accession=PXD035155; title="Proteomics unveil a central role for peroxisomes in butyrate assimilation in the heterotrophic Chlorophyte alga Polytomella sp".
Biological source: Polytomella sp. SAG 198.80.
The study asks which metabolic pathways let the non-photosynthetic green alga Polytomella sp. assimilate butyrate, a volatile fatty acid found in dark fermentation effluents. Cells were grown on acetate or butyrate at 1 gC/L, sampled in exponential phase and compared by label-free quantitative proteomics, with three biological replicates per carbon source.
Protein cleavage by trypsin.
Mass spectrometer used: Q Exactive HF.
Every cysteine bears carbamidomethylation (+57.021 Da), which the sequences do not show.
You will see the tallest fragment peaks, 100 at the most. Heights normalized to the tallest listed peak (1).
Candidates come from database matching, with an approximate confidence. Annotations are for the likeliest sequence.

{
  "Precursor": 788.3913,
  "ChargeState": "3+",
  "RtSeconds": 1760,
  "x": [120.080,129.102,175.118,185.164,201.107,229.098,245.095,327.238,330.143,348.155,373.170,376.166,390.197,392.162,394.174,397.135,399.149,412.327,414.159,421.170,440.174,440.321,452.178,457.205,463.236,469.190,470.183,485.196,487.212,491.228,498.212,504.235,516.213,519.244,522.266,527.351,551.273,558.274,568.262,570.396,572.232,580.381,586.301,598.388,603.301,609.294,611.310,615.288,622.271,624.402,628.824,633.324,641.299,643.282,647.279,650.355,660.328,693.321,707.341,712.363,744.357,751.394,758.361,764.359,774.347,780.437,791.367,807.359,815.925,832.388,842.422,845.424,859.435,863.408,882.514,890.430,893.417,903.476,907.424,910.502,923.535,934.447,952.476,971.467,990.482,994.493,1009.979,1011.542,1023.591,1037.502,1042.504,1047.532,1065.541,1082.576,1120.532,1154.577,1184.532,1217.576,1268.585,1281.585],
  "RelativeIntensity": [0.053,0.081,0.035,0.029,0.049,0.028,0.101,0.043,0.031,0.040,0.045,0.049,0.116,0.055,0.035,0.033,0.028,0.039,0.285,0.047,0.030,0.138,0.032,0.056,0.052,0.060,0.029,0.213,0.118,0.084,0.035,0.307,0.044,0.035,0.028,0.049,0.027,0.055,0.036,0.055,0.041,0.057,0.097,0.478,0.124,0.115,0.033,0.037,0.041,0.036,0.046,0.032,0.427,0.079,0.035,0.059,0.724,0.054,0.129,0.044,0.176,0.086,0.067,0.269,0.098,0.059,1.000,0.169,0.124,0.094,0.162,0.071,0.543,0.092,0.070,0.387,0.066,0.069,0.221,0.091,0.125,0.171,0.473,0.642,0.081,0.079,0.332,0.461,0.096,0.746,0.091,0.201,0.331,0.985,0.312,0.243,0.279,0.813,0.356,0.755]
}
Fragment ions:
ion	m/z
y3 +NEK	390.197
y4 +N	504.235
y5 +V	603.301
y6 +G	660.328
y7 +M	791.367
y8 +V	890.430
y9 +F	1037.502
y10 +M(ox)	1184.532
y11 +P	1281.585
y11^2	641.299
b3 +KVV	327.238
b4 +I	440.321
b5 +S	527.351
b6 +A	598.388
b10	1011.542
b11 +A	1082.576
y1-H2O	129.102
y3-NH3	373.170
y4-NH3	487.212
y7-NH3	774.347
y10-CH4SO	1120.532
y11-CH4SO^2	609.294
b6-H2O	580.381
b11-NH3	1065.541
a4	412.327
a6	570.396
PM(ox) internal	245.095
PM(ox)F internal	392.162
M(ox)FV internal	394.174
PSND internal	414.159
VNNE internal	457.205
PSNDA internal	485.196
PM(ox)FV internal	491.228
PM(ox)FVM internal	622.271
imm. F	120.080
Putative peptide: KVVISAPSNDAPM(ox)FVMGVNNEK [near certain]
Modifications: oxidation on M13
Calculated monoisotopic mass: 2362.1661 Da
Precursor error: -5.9 ppm
Share of listed intensity explained: 54%
Bonds covered: 14 of 21